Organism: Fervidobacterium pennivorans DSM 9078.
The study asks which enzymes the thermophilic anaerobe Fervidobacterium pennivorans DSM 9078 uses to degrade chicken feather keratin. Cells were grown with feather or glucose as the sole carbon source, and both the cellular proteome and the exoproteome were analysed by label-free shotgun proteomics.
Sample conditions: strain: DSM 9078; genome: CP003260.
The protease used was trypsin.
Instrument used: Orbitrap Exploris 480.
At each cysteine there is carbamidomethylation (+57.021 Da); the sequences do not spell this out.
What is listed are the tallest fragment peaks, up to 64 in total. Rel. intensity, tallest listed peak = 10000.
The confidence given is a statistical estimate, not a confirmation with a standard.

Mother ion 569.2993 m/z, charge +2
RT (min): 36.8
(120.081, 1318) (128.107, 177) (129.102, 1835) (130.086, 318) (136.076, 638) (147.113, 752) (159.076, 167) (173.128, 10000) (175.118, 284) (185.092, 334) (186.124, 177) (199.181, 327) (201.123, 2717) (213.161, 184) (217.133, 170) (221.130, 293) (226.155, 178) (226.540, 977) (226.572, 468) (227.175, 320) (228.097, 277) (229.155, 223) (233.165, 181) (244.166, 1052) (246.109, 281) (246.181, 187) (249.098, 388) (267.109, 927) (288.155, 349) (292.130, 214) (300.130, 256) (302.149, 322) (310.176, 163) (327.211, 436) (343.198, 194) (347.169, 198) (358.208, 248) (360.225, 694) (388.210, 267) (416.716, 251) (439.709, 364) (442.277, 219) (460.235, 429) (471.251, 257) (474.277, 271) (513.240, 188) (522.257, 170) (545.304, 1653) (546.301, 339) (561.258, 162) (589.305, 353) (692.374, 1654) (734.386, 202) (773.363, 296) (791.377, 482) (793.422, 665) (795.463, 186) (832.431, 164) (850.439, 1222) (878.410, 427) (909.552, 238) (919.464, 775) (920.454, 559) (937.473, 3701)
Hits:
- SLSGTFGQNVK | almost certain, 99%
Modifications: none
Elemental formula: C49H80N14O17
Explained intensity: 71%
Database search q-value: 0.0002
Observed mass: 1136.584 Da
Residues the ladder does not order: S1-L2, G7-Q8
Labelled peaks:
120.081 → imm(F)
129.102 → y1-H2O
130.086 → y1-NH3
147.113 → y1
159.076 → int. GT
173.128 → a2
201.123 → b2
228.097 → int. SGT-H2O
229.155 → y2-NH3
246.109 → int. SGT
246.181 → y2
288.155 → b3
300.130 → int. GQN
343.198 → y3-NH3
360.225 → y3
388.210 → y7-H2O(2+)
416.716 → y8-H2O(2+)
460.235 → y9-H2O(2+)
471.251 → y4-NH3
545.304 → y5
692.374 → y6
793.422 → y7
832.431 → y8-H2O
850.439 → y8
919.464 → y9-H2O
920.454 → y9-NH3
937.473 → y9